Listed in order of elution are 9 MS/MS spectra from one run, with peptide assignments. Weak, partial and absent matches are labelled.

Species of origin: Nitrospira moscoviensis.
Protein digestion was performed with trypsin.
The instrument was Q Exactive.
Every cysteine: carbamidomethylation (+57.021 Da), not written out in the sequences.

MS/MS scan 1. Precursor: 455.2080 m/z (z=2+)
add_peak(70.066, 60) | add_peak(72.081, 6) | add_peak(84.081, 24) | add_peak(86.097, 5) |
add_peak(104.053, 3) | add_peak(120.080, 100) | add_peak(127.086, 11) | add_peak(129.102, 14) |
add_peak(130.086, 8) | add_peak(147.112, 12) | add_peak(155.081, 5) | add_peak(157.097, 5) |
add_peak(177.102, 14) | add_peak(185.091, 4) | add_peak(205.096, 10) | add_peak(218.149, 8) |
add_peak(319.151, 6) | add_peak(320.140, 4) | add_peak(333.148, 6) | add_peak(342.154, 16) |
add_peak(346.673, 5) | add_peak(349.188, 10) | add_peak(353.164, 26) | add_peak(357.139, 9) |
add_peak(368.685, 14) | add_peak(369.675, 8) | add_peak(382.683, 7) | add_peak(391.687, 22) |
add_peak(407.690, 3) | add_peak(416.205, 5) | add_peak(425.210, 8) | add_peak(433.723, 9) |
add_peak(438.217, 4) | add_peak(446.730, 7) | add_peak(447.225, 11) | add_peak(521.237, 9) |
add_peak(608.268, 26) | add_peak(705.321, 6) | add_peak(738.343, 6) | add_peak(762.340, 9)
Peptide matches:
#1 FGPSGDMAK [almost certain, 99%]
Explained peaks:
add_peak(70.066, 60) <Imm-P> | add_peak(72.081, 6) <unknown> | add_peak(84.081, 24) <Imm-K-NH3> | add_peak(86.097, 5) <unknown> |
add_peak(104.053, 3) <Imm-M> | add_peak(120.080, 100) <Imm-F> | add_peak(127.086, 11) <internal-GP-CO> | add_peak(129.102, 14) <y1-H2O+> |
add_peak(130.086, 8) <y1-NH3+> | add_peak(147.112, 12) <y1+> | add_peak(155.081, 5) <internal-GP> | add_peak(157.097, 5) <internal-PS-CO> |
add_peak(177.102, 14) <a2+> | add_peak(185.091, 4) <internal-PS> | add_peak(205.096, 10) <b2+> | add_peak(218.149, 8) <y2+> |
add_peak(319.151, 6) <unknown> | add_peak(320.140, 4) <unknown> | add_peak(333.148, 6) <unknown> | add_peak(342.154, 16) <unknown> |
add_peak(346.673, 5) <unknown> | add_peak(349.188, 10) <y3+> | add_peak(353.164, 26) <y7++> | add_peak(357.139, 9) <internal-PSGD> |
add_peak(368.685, 14) <unknown> | add_peak(369.675, 8) <unknown> | add_peak(382.683, 7) <unknown> | add_peak(391.687, 22) <unknown> |
add_peak(407.690, 3) <unknown> | add_peak(416.205, 5) <unknown> | add_peak(425.210, 8) <unknown> | add_peak(433.723, 9) <unknown> |
add_peak(438.217, 4) <unknown> | add_peak(446.730, 7) <unknown> | add_peak(447.225, 11) <unknown> | add_peak(521.237, 9) <y5+> |
add_peak(608.268, 26) <y6+> | add_peak(705.321, 6) <y7+> | add_peak(738.343, 6) <unknown> | add_peak(762.340, 9) <y8+>

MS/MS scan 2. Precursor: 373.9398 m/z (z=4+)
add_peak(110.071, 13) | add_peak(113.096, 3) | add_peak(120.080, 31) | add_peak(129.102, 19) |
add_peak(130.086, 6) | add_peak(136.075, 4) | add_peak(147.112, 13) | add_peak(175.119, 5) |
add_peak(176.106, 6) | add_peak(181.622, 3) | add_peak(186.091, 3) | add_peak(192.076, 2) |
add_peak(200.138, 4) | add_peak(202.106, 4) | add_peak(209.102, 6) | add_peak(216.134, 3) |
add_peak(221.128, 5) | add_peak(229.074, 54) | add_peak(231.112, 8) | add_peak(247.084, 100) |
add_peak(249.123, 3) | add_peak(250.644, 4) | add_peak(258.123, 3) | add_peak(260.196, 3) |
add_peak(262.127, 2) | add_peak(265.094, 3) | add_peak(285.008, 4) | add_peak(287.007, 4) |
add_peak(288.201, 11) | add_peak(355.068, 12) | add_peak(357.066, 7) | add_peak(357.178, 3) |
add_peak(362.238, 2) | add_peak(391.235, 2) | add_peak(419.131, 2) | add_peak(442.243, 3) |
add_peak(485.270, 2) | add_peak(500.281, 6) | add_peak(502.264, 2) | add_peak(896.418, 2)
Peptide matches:
#1 QFIAHFEEESKK [about even, 60%]
Explained peaks:
add_peak(110.071, 13) <Imm-H> | add_peak(113.096, 3) <unknown> | add_peak(120.080, 31) <Imm-F> | add_peak(129.102, 19) <y1-H2O+> |
add_peak(130.086, 6) <y1-NH3+> | add_peak(136.075, 4) <unknown> | add_peak(147.112, 13) <y1+> | add_peak(175.119, 5) <unknown> |
add_peak(176.106, 6) <unknown> | add_peak(181.622, 3) <y3++> | add_peak(186.091, 3) <unknown> | add_peak(192.076, 2) <unknown> |
add_peak(200.138, 4) <unknown> | add_peak(202.106, 4) <unknown> | add_peak(209.102, 6) <unknown> | add_peak(216.134, 3) <unknown> |
add_peak(221.128, 5) <unknown> | add_peak(229.074, 54) <unknown> | add_peak(231.112, 8) <unknown> | add_peak(247.084, 100) <unknown> |
add_peak(249.123, 3) <unknown> | add_peak(250.644, 4) <unknown> | add_peak(258.123, 3) <b2-H2O+> | add_peak(260.196, 3) <unknown> |
add_peak(262.127, 2) <unknown> | add_peak(265.094, 3) <unknown> | add_peak(285.008, 4) <unknown> | add_peak(287.007, 4) <unknown> |
add_peak(288.201, 11) <unknown> | add_peak(355.068, 12) <unknown> | add_peak(357.066, 7) <unknown> | add_peak(357.178, 3) <unknown> |
add_peak(362.238, 2) <y3+> | add_peak(391.235, 2) <unknown> | add_peak(419.131, 2) <unknown> | add_peak(442.243, 3) <b4-H2O+> |
add_peak(485.270, 2) <unknown> | add_peak(500.281, 6) <unknown> | add_peak(502.264, 2) <unknown> | add_peak(896.418, 2) <unknown>

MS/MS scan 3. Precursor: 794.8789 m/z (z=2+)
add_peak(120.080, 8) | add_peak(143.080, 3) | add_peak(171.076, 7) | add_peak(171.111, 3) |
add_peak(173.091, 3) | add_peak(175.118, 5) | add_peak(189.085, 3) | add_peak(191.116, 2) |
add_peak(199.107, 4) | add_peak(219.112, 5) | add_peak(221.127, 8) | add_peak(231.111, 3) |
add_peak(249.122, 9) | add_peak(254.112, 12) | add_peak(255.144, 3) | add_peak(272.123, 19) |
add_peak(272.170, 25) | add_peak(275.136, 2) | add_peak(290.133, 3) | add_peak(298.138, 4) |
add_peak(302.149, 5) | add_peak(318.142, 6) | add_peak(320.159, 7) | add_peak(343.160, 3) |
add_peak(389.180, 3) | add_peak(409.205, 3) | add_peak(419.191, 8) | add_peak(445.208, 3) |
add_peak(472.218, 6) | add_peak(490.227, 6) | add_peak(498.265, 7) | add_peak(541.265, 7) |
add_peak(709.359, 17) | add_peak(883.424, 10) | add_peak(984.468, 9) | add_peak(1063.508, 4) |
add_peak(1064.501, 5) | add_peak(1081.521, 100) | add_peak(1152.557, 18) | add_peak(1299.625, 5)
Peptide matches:
#1 TSTFAPTSSPNPEPR [almost certain, 99%]
Explained peaks:
add_peak(120.080, 8) <Imm-F> | add_peak(143.080, 3) <unknown> | add_peak(171.076, 7) <b2-H2O+> | add_peak(171.111, 3) <internal-PT-CO> |
add_peak(173.091, 3) <unknown> | add_peak(175.118, 5) <y1+> | add_peak(189.085, 3) <b2+> | add_peak(191.116, 2) <internal-FA-CO> |
add_peak(199.107, 4) <internal-PT> | add_peak(219.112, 5) <internal-FA> | add_peak(221.127, 8) <internal-TF-CO> | add_peak(231.111, 3) <internal-TF-H2O> |
add_peak(249.122, 9) <internal-TF> | add_peak(254.112, 12) <unknown> | add_peak(255.144, 3) <y2-NH3+> | add_peak(272.123, 19) <b3-H2O+> |
add_peak(272.170, 25) <y2+> | add_peak(275.136, 2) <unknown> | add_peak(290.133, 3) <b3+> | add_peak(298.138, 4) <unknown> |
add_peak(302.149, 5) <internal-TFA-H2O> | add_peak(318.142, 6) <unknown> | add_peak(320.159, 7) <internal-TFA> | add_peak(343.160, 3) <unknown> |
add_peak(389.180, 3) <unknown> | add_peak(409.205, 3) <unknown> | add_peak(419.191, 8) <b4-H2O+> | add_peak(445.208, 3) <unknown> |
add_peak(472.218, 6) <unknown> | add_peak(490.227, 6) <b5-H2O+> | add_peak(498.265, 7) <y4+> | add_peak(541.265, 7) <y10++> |
add_peak(709.359, 17) <y6+> | add_peak(883.424, 10) <y8+> | add_peak(984.468, 9) <y9+> | add_peak(1063.508, 4) <y10-H2O+> |
add_peak(1064.501, 5) <y10-NH3+> | add_peak(1081.521, 100) <y10+> | add_peak(1152.557, 18) <y11+> | add_peak(1299.625, 5) <y12+>

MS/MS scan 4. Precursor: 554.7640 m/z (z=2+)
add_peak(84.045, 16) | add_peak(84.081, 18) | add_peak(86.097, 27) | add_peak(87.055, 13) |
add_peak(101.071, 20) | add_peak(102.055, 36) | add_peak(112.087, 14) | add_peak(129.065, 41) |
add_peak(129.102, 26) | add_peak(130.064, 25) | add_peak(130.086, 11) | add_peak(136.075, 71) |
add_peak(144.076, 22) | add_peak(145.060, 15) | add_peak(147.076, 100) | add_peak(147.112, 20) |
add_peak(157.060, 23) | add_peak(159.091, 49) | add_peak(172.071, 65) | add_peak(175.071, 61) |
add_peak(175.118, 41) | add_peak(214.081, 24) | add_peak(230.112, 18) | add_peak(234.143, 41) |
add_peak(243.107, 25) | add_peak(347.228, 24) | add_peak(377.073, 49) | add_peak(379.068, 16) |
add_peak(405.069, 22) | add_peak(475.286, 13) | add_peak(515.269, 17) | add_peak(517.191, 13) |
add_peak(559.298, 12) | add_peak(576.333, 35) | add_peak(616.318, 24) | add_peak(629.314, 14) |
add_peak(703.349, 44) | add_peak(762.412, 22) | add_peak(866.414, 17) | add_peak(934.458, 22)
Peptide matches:
#1 SSGDWTQLSK [almost certain, 99%]
Explained peaks:
add_peak(84.045, 16) <Imm-Q-NH3> | add_peak(84.081, 18) <Imm-K-NH3> | add_peak(86.097, 27) <Imm-L/I> | add_peak(87.055, 13) <unknown> |
add_peak(101.071, 20) <Imm-Q> | add_peak(102.055, 36) <unknown> | add_peak(112.087, 14) <unknown> | add_peak(129.065, 41) <unknown> |
add_peak(129.102, 26) <y1-H2O+> | add_peak(130.064, 25) <unknown> | add_peak(130.086, 11) <y1-NH3+> | add_peak(136.075, 71) <unknown> |
add_peak(144.076, 22) <unknown> | add_peak(145.060, 15) <internal-SG> | add_peak(147.076, 100) <a2+> | add_peak(147.112, 20) <y1+> |
add_peak(157.060, 23) <b2-H2O+> | add_peak(159.091, 49) <Imm-W> | add_peak(172.071, 65) <unknown> | add_peak(175.071, 61) <b2+> |
add_peak(175.118, 41) <unknown> | add_peak(214.081, 24) <b3-H2O+> | add_peak(230.112, 18) <internal-TQ> | add_peak(234.143, 41) <y2+> |
add_peak(243.107, 25) <unknown> | add_peak(347.228, 24) <y3+> | add_peak(377.073, 49) <unknown> | add_peak(379.068, 16) <unknown> |
add_peak(405.069, 22) <unknown> | add_peak(475.286, 13) <y4+> | add_peak(515.269, 17) <unknown> | add_peak(517.191, 13) <unknown> |
add_peak(559.298, 12) <unknown> | add_peak(576.333, 35) <y5+> | add_peak(616.318, 24) <unknown> | add_peak(629.314, 14) <unknown> |
add_peak(703.349, 44) <unknown> | add_peak(762.412, 22) <y6+> | add_peak(866.414, 17) <unknown> | add_peak(934.458, 22) <y8+>

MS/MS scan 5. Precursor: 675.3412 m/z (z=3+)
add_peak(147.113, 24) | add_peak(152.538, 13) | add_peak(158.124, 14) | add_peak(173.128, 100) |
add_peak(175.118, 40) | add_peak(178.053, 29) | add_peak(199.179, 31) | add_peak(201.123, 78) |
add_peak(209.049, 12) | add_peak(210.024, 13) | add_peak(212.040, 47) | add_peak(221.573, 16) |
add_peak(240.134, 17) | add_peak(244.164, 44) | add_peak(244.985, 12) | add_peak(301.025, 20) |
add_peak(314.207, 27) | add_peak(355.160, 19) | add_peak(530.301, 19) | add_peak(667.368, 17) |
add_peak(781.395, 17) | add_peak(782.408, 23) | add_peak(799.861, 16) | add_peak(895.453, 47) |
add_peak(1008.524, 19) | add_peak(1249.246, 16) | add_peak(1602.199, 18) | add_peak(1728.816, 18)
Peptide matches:
#1 TVLIGDSTNDINGGHNAGIR [highly likely, 90%]
Explained peaks:
add_peak(147.113, 24) <unknown> | add_peak(152.538, 13) <unknown> | add_peak(158.124, 14) <unknown> | add_peak(173.128, 100) <a2+> |
add_peak(175.118, 40) <y1+> | add_peak(178.053, 29) <unknown> | add_peak(199.179, 31) <unknown> | add_peak(201.123, 78) <b2+> |
add_peak(209.049, 12) <unknown> | add_peak(210.024, 13) <unknown> | add_peak(212.040, 47) <unknown> | add_peak(221.573, 16) <unknown> |
add_peak(240.134, 17) <unknown> | add_peak(244.164, 44) <unknown> | add_peak(244.985, 12) <unknown> | add_peak(301.025, 20) <unknown> |
add_peak(314.207, 27) <b3+> | add_peak(355.160, 19) <unknown> | add_peak(530.301, 19) <y5+> | add_peak(667.368, 17) <y6+> |
add_peak(781.395, 17) <y8+> | add_peak(782.408, 23) <unknown> | add_peak(799.861, 16) <unknown> | add_peak(895.453, 47) <y9+> |
add_peak(1008.524, 19) <y10+> | add_peak(1249.246, 16) <unknown> | add_peak(1602.199, 18) <unknown> | add_peak(1728.816, 18) <unknown>

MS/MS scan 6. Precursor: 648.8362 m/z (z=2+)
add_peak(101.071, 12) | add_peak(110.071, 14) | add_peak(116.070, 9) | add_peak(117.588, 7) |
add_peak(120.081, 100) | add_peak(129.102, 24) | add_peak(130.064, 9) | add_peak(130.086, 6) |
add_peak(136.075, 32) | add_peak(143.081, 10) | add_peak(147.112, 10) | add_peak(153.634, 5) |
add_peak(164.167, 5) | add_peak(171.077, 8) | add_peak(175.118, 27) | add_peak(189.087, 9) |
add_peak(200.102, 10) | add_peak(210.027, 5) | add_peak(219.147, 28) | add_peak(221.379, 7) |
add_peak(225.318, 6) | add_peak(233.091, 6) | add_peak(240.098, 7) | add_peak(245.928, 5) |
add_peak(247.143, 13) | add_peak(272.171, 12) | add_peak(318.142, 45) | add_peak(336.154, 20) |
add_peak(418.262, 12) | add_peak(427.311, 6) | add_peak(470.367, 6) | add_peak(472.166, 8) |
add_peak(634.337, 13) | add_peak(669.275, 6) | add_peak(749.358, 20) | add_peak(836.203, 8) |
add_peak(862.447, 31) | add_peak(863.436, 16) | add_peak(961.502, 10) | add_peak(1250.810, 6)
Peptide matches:
#1 STFVIDTDGTLK [almost certain, 99%]
Explained peaks:
add_peak(101.071, 12) <unknown> | add_peak(110.071, 14) <unknown> | add_peak(116.070, 9) <unknown> | add_peak(117.588, 7) <unknown> |
add_peak(120.081, 100) <Imm-F> | add_peak(129.102, 24) <y1-H2O+> | add_peak(130.064, 9) <unknown> | add_peak(130.086, 6) <y1-NH3+> |
add_peak(136.075, 32) <unknown> | add_peak(143.081, 10) <unknown> | add_peak(147.112, 10) <y1+> | add_peak(153.634, 5) <unknown> |
add_peak(164.167, 5) <unknown> | add_peak(171.077, 8) <b2-H2O+> | add_peak(175.118, 27) <unknown> | add_peak(189.087, 9) <b2+> |
add_peak(200.102, 10) <unknown> | add_peak(210.027, 5) <unknown> | add_peak(219.147, 28) <internal-FV-CO> | add_peak(221.379, 7) <unknown> |
add_peak(225.318, 6) <unknown> | add_peak(233.091, 6) <unknown> | add_peak(240.098, 7) <unknown> | add_peak(245.928, 5) <unknown> |
add_peak(247.143, 13) <internal-FV> | add_peak(272.171, 12) <unknown> | add_peak(318.142, 45) <b3-H2O+> | add_peak(336.154, 20) <b3+> |
add_peak(418.262, 12) <y4+> | add_peak(427.311, 6) <unknown> | add_peak(470.367, 6) <unknown> | add_peak(472.166, 8) <unknown> |
add_peak(634.337, 13) <y6+> | add_peak(669.275, 6) <unknown> | add_peak(749.358, 20) <y7+> | add_peak(836.203, 8) <unknown> |
add_peak(862.447, 31) <y8+> | add_peak(863.436, 16) <unknown> | add_peak(961.502, 10) <y9+> | add_peak(1250.810, 6) <unknown>

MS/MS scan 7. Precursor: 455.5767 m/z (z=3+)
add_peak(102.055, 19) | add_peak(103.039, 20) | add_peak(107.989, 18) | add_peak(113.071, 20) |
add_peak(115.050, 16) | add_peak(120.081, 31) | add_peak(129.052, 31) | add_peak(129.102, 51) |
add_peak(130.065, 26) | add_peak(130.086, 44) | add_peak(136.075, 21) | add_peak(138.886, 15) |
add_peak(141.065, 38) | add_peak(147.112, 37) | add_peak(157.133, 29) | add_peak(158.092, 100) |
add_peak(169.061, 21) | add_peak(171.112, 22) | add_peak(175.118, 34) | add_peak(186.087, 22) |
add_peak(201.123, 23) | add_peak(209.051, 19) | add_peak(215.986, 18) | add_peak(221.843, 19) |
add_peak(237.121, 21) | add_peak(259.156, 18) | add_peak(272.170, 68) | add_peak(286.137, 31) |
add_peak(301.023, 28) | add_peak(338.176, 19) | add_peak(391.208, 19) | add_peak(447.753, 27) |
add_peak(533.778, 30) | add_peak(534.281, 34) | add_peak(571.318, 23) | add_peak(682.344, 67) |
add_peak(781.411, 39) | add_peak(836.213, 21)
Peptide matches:
#1 NAIGDIVSRYEK [almost certain, 99%]
Explained peaks:
add_peak(102.055, 19) <Imm-E> | add_peak(103.039, 20) <unknown> | add_peak(107.989, 18) <unknown> | add_peak(113.071, 20) <unknown> |
add_peak(115.050, 16) <unknown> | add_peak(120.081, 31) <unknown> | add_peak(129.052, 31) <unknown> | add_peak(129.102, 51) <y1-H2O+> |
add_peak(130.065, 26) <y2-NH3++> | add_peak(130.086, 44) <y1-NH3+> | add_peak(136.075, 21) <Imm-Y> | add_peak(138.886, 15) <unknown> |
add_peak(141.065, 38) <unknown> | add_peak(147.112, 37) <y1+> | add_peak(157.133, 29) <unknown> | add_peak(158.092, 100) <a2+> |
add_peak(169.061, 21) <b2-NH3+> | add_peak(171.112, 22) <unknown> | add_peak(175.118, 34) <unknown> | add_peak(186.087, 22) <b2+> |
add_peak(201.123, 23) <unknown> | add_peak(209.051, 19) <unknown> | add_peak(215.986, 18) <unknown> | add_peak(221.843, 19) <unknown> |
add_peak(237.121, 21) <unknown> | add_peak(259.156, 18) <unknown> | add_peak(272.170, 68) <unknown> | add_peak(286.137, 31) <internal-IGD> |
add_peak(301.023, 28) <unknown> | add_peak(338.176, 19) <b4-H2O+> | add_peak(391.208, 19) <y6++> | add_peak(447.753, 27) <y7++> |
add_peak(533.778, 30) <y9++> | add_peak(534.281, 34) <y9++ isotope> | add_peak(571.318, 23) <unknown> | add_peak(682.344, 67) <y5+> |
add_peak(781.411, 39) <y6+> | add_peak(836.213, 21) <unknown>

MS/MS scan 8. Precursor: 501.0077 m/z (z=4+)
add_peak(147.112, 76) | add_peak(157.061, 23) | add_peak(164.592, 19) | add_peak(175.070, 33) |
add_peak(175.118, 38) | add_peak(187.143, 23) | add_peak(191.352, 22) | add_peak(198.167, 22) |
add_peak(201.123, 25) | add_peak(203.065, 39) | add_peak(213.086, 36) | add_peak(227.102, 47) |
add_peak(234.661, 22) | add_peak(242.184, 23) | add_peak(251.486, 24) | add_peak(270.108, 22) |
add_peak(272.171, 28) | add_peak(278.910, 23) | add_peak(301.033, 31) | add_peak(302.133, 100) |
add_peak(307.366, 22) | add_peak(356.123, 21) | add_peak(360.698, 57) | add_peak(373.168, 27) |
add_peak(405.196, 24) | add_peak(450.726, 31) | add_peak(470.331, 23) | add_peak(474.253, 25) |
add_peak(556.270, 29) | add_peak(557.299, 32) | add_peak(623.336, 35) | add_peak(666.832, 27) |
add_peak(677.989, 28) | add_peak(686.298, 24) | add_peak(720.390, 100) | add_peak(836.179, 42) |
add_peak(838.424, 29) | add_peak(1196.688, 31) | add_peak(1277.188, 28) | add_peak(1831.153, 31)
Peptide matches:
#1 SDVAPEIKPGDTAPDFTLK [highly likely, 90%]
Explained peaks:
add_peak(147.112, 76) <y1+> | add_peak(157.061, 23) <unknown> | add_peak(164.592, 19) <unknown> | add_peak(175.070, 33) <a2+> |
add_peak(175.118, 38) <unknown> | add_peak(187.143, 23) <unknown> | add_peak(191.352, 22) <unknown> | add_peak(198.167, 22) <unknown> |
add_peak(201.123, 25) <unknown> | add_peak(203.065, 39) <b2+> | add_peak(213.086, 36) <unknown> | add_peak(227.102, 47) <unknown> |
add_peak(234.661, 22) <unknown> | add_peak(242.184, 23) <y2-H2O+> | add_peak(251.486, 24) <unknown> | add_peak(270.108, 22) <internal-PGD> |
add_peak(272.171, 28) <unknown> | add_peak(278.910, 23) <unknown> | add_peak(301.033, 31) <unknown> | add_peak(302.133, 100) <b3+> |
add_peak(307.366, 22) <unknown> | add_peak(356.123, 21) <unknown> | add_peak(360.698, 57) <y6++> | add_peak(373.168, 27) <b4+> |
add_peak(405.196, 24) <unknown> | add_peak(450.726, 31) <unknown> | add_peak(470.331, 23) <unknown> | add_peak(474.253, 25) <unknown> |
add_peak(556.270, 29) <unknown> | add_peak(557.299, 32) <unknown> | add_peak(623.336, 35) <y5+> | add_peak(666.832, 27) <unknown> |
add_peak(677.989, 28) <unknown> | add_peak(686.298, 24) <unknown> | add_peak(720.390, 100) <y6+> | add_peak(836.179, 42) <unknown> |
add_peak(838.424, 29) <unknown> | add_peak(1196.688, 31) <unknown> | add_peak(1277.188, 28) <unknown> | add_peak(1831.153, 31) <unknown>

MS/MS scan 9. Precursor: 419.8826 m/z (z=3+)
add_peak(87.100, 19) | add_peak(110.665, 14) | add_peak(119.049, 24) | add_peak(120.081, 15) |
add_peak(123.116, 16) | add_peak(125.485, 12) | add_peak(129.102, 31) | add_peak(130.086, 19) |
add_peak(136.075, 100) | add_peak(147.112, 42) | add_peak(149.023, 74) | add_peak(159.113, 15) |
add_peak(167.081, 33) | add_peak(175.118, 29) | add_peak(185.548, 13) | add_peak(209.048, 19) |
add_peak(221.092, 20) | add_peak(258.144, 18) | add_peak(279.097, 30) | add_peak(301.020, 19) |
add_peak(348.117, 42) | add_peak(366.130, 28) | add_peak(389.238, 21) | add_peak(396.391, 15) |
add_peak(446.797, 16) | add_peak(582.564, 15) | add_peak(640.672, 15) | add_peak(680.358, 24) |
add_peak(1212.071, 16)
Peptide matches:
#1 YDSVIAGYLEK [almost certain, 99%]
Explained peaks:
add_peak(87.100, 19) <unknown> | add_peak(110.665, 14) <unknown> | add_peak(119.049, 24) <unknown> | add_peak(120.081, 15) <unknown> |
add_peak(123.116, 16) <unknown> | add_peak(125.485, 12) <unknown> | add_peak(129.102, 31) <y1-H2O+> | add_peak(130.086, 19) <y1-NH3+> |
add_peak(136.075, 100) <Imm-Y> | add_peak(147.112, 42) <y1+> | add_peak(149.023, 74) <unknown> | add_peak(159.113, 15) <unknown> |
add_peak(167.081, 33) <unknown> | add_peak(175.118, 29) <unknown> | add_peak(185.548, 13) <unknown> | add_peak(209.048, 19) <unknown> |
add_peak(221.092, 20) <internal-GY> | add_peak(258.144, 18) <y2-H2O+> | add_peak(279.097, 30) <b2+> | add_peak(301.020, 19) <unknown> |
add_peak(348.117, 42) <b3-H2O+> | add_peak(366.130, 28) <b3+> | add_peak(389.238, 21) <y3+> | add_peak(396.391, 15) <unknown> |
add_peak(446.797, 16) <unknown> | add_peak(582.564, 15) <unknown> | add_peak(640.672, 15) <unknown> | add_peak(680.358, 24) <y6+> |
add_peak(1212.071, 16) <unknown>